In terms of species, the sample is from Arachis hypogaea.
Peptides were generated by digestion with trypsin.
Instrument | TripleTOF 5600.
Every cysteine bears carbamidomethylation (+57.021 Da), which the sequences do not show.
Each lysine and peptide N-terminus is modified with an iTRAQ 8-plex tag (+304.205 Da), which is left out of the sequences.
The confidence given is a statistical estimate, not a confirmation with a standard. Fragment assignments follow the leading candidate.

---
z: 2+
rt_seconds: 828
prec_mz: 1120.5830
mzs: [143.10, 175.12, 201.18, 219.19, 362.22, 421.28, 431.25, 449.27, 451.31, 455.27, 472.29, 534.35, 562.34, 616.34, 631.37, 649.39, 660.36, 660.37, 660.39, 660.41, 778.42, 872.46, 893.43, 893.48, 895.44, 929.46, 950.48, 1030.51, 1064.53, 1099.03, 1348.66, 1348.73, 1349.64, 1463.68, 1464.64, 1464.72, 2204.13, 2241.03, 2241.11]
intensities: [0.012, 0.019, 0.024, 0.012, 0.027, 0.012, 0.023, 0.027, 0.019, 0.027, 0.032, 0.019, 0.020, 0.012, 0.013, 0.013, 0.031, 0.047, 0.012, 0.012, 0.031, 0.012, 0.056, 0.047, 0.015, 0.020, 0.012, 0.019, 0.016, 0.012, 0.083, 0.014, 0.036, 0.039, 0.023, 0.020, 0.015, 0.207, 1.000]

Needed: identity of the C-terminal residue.
R, that is, arginine.

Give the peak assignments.
y1 = 175.12 | a2 = 421.28 | b2-H2O = 431.25 | b2 = 449.27 | y4-NH3 = 455.27 | y4 = 472.29 | a3 = 534.35 | b3 = 562.34 | b4-H2O = 631.37 | b4 = 649.39 | y6 = 660.36 | b5 = 778.42 | y8 = 872.46 | y9 = 929.46 | y10 = 1030.51 | y13 = 1348.66

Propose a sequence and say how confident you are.
GSISENGNFTGPDSTPVTR (prob. 99%)

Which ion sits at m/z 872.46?
The peak at m/z 872.46 comes from y8, that is, the last 8 residues (PDSTPVTR), charge 1+.